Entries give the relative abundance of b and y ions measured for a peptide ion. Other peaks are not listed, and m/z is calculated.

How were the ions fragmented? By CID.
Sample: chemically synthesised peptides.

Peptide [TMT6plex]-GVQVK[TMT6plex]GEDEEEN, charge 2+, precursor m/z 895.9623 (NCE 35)
287.192 1 b1
386.260 4 b2
514.319 8 b3
578.858 23 b7²⁺
613.387 5 b4
636.372 100 b8²⁺
700.893 27 b9²⁺
752.870 1 y11²⁺
764.258 3 y6
765.414 45 b10²⁺
821.280 3 y7
829.935 67 b11²⁺
970.645 7 b5
1027.666 1 b6
1156.709 3 b7
1178.537 3 y8
1271.736 1 b8
1277.606 2 y9
1405.664 2 y10

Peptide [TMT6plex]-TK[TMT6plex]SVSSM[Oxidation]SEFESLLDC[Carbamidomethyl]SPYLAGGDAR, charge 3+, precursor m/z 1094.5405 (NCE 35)
361.183 1 y3
418.204 4 y4
460.235 5 y9²⁺
475.226 16 y5
481.308 1 b5²⁺
503.751 3 y10²⁺
524.824 8 b6²⁺
546.263 21 y6
598.341 5 b7²⁺
641.280 12 y12²⁺
641.857 4 b8²⁺
659.347 22 y7
688.476 8 b2
697.822 2 y13²⁺
706.379 21 b9²⁺
754.364 4 y14²⁺
775.508 4 b3
779.913 7 b10²⁺
797.880 12 y15²⁺
822.410 5 y8
844.434 72 b11²⁺
862.401 9 y16²⁺
874.576 11 b4
887.950 62 b12²⁺
919.463 68 y9
935.936 9 y17²⁺
944.492 78 b13²⁺
961.608 12 b5
1000.457 85 y18²⁺
1006.495 46 y10
1043.973 7 y19²⁺
1048.640 5 b6
1058.548 100 b15²⁺
1138.563 25 b16²⁺
1166.526 50 y11
1182.079 35 b17²⁺
1195.676 10 b7
1254.057 4 y23²⁺
1281.553 85 y12
1282.708 34 b8
1297.573 9 y24²⁺
1312.137 27 b19²⁺
1368.679 47 b20²⁺
1394.637 55 y13
1404.198 37 b21²⁺
1411.750 9 b9
1432.708 10 b22²⁺
1461.219 9 b23²⁺
1476.202 7 y25²⁺
1507.721 11 y14
1518.733 37 b24²⁺
1554.251 23 b25²⁺
1594.753 24 y15
1687.861 12 b11
1723.796 4 y16
1774.893 2 b12
1870.864 13 y17
1999.907 3 y18

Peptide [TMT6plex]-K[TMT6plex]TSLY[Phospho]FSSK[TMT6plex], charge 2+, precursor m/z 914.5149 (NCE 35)
376.276 39 y1
444.800 8 b4²⁺
463.308 25 y2
550.340 26 y3
566.314 2 b5²⁺
570.781 1 y7²⁺
587.428 100 b1
683.365 4 b7²⁺
688.476 51 b2
697.408 30 y4
726.881 2 b8²⁺
775.508 19 b3
888.592 26 b4
940.438 29 y5
1053.522 23 y6
1131.622 18 b5
1140.554 50 y7
1241.602 83 y8
1278.690 22 b6
1365.722 3 b7
1452.754 3 b8

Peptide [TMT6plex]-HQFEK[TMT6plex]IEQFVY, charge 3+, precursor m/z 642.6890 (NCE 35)
281.150 3 y2
495.288 3 b2
556.277 3 y4
564.832 13 b5²⁺
621.374 13 b6²⁺
685.895 18 b7²⁺
749.925 33 b8²⁺
823.459 100 b9²⁺
872.993 36 b10²⁺

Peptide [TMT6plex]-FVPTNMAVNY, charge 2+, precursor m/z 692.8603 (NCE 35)
296.124 35 y2
377.239 7 b1
395.193 12 y3
466.230 7 y4
476.307 32 b2
573.360 7 b3
597.270 4 y5
674.407 29 b4
711.313 1 y6
788.450 10 b5
909.413 22 y8
919.491 26 b6
990.528 35 b7
1008.482 3 y9
1089.596 100 b8
1203.639 1 b9

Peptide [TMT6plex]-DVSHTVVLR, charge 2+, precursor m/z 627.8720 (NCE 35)
175.119 2 y1
288.203 14 y2
334.682 14 b4²⁺
345.197 90 b1
362.727 6 y6²⁺
385.206 58 b5²⁺
387.271 18 y3
406.243 4 y7²⁺
434.740 60 b6²⁺
444.266 36 b2
484.274 80 b7²⁺
486.340 20 y4
531.298 34 b3
540.816 24 b8²⁺
587.388 62 y5
668.357 20 b4
724.446 34 y6
769.404 22 b5
811.478 70 y7
868.473 26 b6
910.547 100 y8
967.541 54 b7
1080.625 86 b8

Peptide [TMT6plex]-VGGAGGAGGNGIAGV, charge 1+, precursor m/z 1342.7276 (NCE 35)
386.260 1 b2
443.282 6 b3
514.319 10 b4
571.340 9 b5
628.362 15 b6
699.399 22 b7
756.420 13 b8
813.442 11 b9
829.416 2 y11
900.453 1 y12
927.485 39 b10
957.475 2 y13
984.506 49 b11
1014.496 11 y14
1097.590 100 b12
1168.627 82 b13
1225.649 31 b14

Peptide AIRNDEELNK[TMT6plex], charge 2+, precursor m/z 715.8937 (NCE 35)
341.230 6 b3
350.175 1 b6²⁺
376.276 25 y1
431.248 2 y5²⁺
455.272 5 b4
471.238 3 b8²⁺
490.319 14 y2
528.259 9 b9²⁺
545.783 7 y7²⁺
570.299 39 b5
603.403 30 y3
623.833 13 y8²⁺
680.375 23 y9²⁺
699.342 100 b6
732.445 18 y4
828.385 13 b7
861.488 34 y5
941.469 4 b8
976.515 5 y6
1055.512 6 b9
1090.558 7 y7

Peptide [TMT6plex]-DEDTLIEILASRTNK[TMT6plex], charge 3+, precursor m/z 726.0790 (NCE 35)
345.197 24 b1
374.237 3 y4²⁺
376.276 8 y1
417.753 6 y5²⁺
453.272 3 y6²⁺
474.240 32 b2
490.319 8 y2
509.814 8 y7²⁺
566.356 59 y8²⁺
589.267 64 b3
591.366 36 y3
630.877 21 y9²⁺
687.419 38 y10²⁺
690.314 91 b4
743.961 8 y11²⁺
747.467 14 y4
793.435 17 b12²⁺
794.485 77 y12²⁺
803.398 55 b5
834.500 14 y5
843.959 14 b13²⁺
851.999 71 y13²⁺
900.981 17 b14²⁺
905.537 17 y6
916.482 100 b6
1018.621 15 y7
1045.525 53 b7
1131.705 5 y8
1158.609 11 b8
1260.747 5 y9
1271.693 5 b9
1342.730 3 b10
1373.831 2 y10
1429.762 3 b11

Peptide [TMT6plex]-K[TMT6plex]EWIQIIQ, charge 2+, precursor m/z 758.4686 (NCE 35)
260.160 1 y2
501.303 1 y4
508.321 4 b4²⁺
572.350 57 b5²⁺
587.428 3 b1
614.387 8 y5
628.892 100 b6²⁺
685.434 99 b7²⁺
716.471 3 b2
902.550 2 b3
1015.634 6 b4
1143.693 4 b5
1256.777 5 b6
1369.861 2 b7

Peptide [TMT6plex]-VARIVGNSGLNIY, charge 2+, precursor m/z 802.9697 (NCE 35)
329.239 1 b1
542.327 4 b9²⁺
556.377 2 b3
598.869 14 b10²⁺
638.854 2 y12²⁺
655.891 100 b11²⁺
669.461 1 b4
712.433 46 b12²⁺
768.529 6 b5
780.389 3 y7
825.551 1 b6
939.594 3 b7
1026.626 1 b8
1083.647 2 b9
1196.731 5 b10
1276.701 2 y12
1310.774 5 b11

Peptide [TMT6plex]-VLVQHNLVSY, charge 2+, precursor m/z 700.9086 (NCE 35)
329.239 1 b1
403.758 5 b5²⁺
442.323 1 b2
460.779 53 b6²⁺
517.321 100 b7²⁺
541.391 3 b3
566.856 94 b8²⁺
595.309 1 y5
610.372 23 b9²⁺
669.450 10 b4
732.367 3 y6
806.509 8 b5
920.552 3 b6
1033.636 2 b7

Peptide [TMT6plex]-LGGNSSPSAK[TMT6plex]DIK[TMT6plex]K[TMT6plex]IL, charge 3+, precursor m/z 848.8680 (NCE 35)
301.726 1 y3²⁺
343.254 12 b1
400.276 4 b2
457.297 6 b3
480.355 3 y4²⁺
536.897 56 y5²⁺
571.340 10 b4
594.410 7 y6²⁺
602.444 15 y3
658.372 12 b5
679.396 13 b10²⁺
736.909 100 b11²⁺
745.404 24 b6
773.039 19 y7²⁺
793.451 12 b12²⁺
808.558 15 y8²⁺
900.600 47 y10²⁺
929.489 6 b8
944.116 12 y11²⁺
959.702 13 y4
972.080 13 b13²⁺
987.632 19 y12²⁺
1000.526 6 b9
1044.653 10 y13²⁺
1072.786 74 y5
1101.675 90 y15²⁺
1150.709 3 b14²⁺
1187.813 19 y6
1357.784 3 b10
1472.811 24 b11
1585.895 1 b12

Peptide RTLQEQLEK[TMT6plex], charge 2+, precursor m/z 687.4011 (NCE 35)
258.156 2 b2
371.240 6 b3
373.734 4 y4²⁺
376.276 90 y1
378.704 2 b6²⁺
438.255 4 y5²⁺
499.299 19 b4
505.318 33 y2
558.827 8 y7²⁺
609.351 54 y8²⁺
618.402 25 y3
628.341 54 b5
746.461 38 y4
756.400 6 b6
869.484 12 b7
875.504 15 y5
998.527 56 b8
1003.562 6 y6
1116.646 8 y7
1217.694 100 y8